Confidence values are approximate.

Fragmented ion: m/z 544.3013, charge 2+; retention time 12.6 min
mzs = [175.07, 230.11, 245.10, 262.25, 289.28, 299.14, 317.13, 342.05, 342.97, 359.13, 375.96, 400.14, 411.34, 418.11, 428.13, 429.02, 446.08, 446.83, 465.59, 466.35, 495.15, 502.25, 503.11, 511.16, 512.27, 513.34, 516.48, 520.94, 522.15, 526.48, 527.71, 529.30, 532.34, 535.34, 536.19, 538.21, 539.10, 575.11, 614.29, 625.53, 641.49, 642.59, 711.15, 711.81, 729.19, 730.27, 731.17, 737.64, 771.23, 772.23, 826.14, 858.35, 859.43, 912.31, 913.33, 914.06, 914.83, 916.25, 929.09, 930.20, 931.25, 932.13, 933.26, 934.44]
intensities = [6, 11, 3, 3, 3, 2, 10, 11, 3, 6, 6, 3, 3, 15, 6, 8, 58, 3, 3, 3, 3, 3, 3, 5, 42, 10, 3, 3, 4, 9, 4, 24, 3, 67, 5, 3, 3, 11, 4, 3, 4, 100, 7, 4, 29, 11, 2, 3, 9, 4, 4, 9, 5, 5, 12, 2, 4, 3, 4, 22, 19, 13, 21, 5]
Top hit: [+229.1629]-SEPVSPSR
Match confidence: 98%
Alternatives: none close
PTMs: a TMT 6/10/11-plex tag on the N-terminus
Theoretical neutral mass: 1086.5872 Da
Precursor mass error: +0.8 ppm
Explained intensity: 52%
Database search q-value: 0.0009
Precursor neutral mass: 1086.588 Da
Assigned peaks: 175.07: y1+, 317.13: b1+, 342.05: y3-NH3+, 359.13: y3+, 418.11: a2+, 429.02: y4-NH3+ or b2-NH3+, 446.08: y4+ or b2+, 535.34: precursor-H2O++, 642.59: y6+ or b4+, 711.15: b5-H2O+, 729.19: b5+, 730.27: b5+ isotope, 771.23: y7+, 772.23: y7+ isotope, 913.33: b7+

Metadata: Organisms in this study: Homo sapiens and Mus musculus. Sample conditions: material: hippocampus; tmt channels: Ubqln2 knockout and wild type littermates mixed; method: TMT10-plex SPS-MS3, Orbitrap Fusion; fraction: 6. Protease: trypsin. Ions fragmented via CID. Fragment masses are of low resolution, good to about 0.5 m/z.